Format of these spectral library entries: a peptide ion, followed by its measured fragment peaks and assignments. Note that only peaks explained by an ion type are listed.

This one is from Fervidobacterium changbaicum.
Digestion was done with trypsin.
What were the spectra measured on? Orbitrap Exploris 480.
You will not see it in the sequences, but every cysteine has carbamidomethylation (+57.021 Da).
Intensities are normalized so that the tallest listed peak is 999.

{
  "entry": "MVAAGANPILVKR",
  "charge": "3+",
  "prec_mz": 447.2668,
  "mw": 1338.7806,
  "ions": [[129.066, 76, "int(AG)"], [143.082, 108, "int(AA)"], [171.113, 55, "int(VA)"], [175.119, 167, "y(1)"], [183.149, 85, "int(PI-CO)"], [186.088, 47, "int(AN)"], [200.103, 225, "int(AAG)"], [203.121, 999, "a(2)"], [211.144, 56, "int(PI)"], [231.116, 248, "b(2)"], [243.109, 79, "int(GAN)"], [271.140, 63, "int(AAGA)"], [302.153, 51, "b(3)"], [303.214, 58, "y(2)"], [314.146, 56, "int(AGAN)"], [340.162, 84, "int(GANP)"], [363.254, 154, "y(6)++"], [402.281, 97, "y(3)"], [411.763, 68, "y(7)-NH3++"], [420.278, 100, "y(7)++"], [484.310, 82, "y(9)++"], [515.366, 306, "y(4)"], [519.826, 78, "y(10)++"], [555.340, 76, "y(11)++"], [628.448, 86, "y(5)"], [725.501, 702, "y(6)"], [822.520, 55, "y(7)-NH3"], [839.543, 229, "y(7)"], [967.603, 119, "y(9)"]]
}
How sure: high

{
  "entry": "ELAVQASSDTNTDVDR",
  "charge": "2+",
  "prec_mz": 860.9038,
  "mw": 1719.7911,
  "ions": [[171.114, 172, "int(AV)"], [175.120, 235, "y(1)"], [215.141, 215, "a(2)"], [243.134, 471, "b(2)"], [296.160, 169, "b(3)-H2O"], [299.171, 359, "int(AVQ)"], [314.171, 797, "b(3)"], [389.214, 250, "y(3)"], [395.230, 174, "b(4)-H2O"], [820.386, 285, "y(7)"], [1022.430, 283, "y(9)"], [1109.473, 999, "y(10)"], [1180.508, 965, "y(11)"], [1308.571, 670, "y(12)"], [1407.638, 181, "y(13)"]]
}
How sure: high